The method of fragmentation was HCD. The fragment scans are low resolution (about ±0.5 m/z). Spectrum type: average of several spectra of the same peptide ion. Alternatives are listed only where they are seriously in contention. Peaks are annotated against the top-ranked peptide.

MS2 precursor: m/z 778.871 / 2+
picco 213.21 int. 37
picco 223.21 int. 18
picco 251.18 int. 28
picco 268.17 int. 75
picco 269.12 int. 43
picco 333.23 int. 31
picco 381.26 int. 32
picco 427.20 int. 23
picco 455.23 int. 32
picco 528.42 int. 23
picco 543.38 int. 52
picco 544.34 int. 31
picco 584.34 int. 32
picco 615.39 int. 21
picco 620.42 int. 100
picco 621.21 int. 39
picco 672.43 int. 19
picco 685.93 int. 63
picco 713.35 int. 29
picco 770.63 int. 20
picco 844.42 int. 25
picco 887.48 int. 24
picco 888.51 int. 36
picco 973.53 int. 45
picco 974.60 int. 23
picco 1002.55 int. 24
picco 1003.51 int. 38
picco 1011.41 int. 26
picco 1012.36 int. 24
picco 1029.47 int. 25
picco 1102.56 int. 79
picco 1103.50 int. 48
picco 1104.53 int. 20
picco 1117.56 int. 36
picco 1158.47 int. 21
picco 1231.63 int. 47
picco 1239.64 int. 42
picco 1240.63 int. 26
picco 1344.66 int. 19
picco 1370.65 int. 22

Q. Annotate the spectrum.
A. 381.26 (y3), 528.42 (y4), 615.39 (y5), 844.42 (y7), 973.53 (y8), 1102.56 (y9), 1239.64 (y10), 620.42 (y10(2+)), 1370.65 (y11), 685.93 (y11(2+)), 455.23 (b4), 584.34 (b5), 713.35 (b6), 1029.47 (b9), 1011.41 (b9-18), 1158.47 (b10-18), 427.20 (a4), 974.60 (y8 13C), 1103.50 (y9 13C), 1240.63 (y10 13C)

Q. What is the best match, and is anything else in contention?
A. SVMHEETQSFL(+6)DK
Confidence in the match: very high, 99%
Competing matches: none